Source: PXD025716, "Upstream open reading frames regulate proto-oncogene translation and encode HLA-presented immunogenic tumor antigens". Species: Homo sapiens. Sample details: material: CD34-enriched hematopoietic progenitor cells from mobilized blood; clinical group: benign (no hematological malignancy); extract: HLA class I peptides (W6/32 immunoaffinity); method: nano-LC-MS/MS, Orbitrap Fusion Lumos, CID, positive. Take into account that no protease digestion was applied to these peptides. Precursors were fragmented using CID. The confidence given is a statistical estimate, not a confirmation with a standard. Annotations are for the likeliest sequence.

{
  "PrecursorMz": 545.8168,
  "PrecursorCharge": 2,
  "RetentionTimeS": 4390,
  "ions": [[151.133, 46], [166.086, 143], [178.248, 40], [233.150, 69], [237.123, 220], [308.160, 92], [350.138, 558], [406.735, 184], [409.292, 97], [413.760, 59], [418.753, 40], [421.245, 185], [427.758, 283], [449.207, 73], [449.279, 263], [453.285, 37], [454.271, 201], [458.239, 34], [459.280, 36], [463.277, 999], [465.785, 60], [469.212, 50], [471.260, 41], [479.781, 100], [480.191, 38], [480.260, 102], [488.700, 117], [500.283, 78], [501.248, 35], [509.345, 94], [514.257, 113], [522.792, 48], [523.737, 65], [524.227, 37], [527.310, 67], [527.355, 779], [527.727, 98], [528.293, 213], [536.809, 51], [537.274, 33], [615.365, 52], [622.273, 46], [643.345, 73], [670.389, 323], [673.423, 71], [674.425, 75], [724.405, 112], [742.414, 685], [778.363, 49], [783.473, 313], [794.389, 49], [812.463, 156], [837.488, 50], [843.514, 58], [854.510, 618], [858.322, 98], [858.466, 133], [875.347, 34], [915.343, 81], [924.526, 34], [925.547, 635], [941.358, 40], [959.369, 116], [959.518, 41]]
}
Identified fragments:
ion	m/z
y1	166.086
y2	237.123
y3	308.160
y4	421.245
b4	500.283
b6	670.389
b7	783.473
b8	854.510
b8²⁺	427.758
b9	925.547
b9²⁺	463.277
b8-NH3	837.488
b8-H2O²⁺	418.753
b9-H2O²⁺	454.271
precursor-H2O²⁺	536.809
Best candidate: TRIEGLLAAF [high, 99%]
Mods: none; Calculated monoisotopic mass: 1089.6182 Da; Explained intensity: 43%; Bonds covered: 5 of 9; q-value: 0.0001; Source protein: Coatomer subunit delta (ARCN1, P48444); Location: 27-36; Observed mass: 1089.619 Da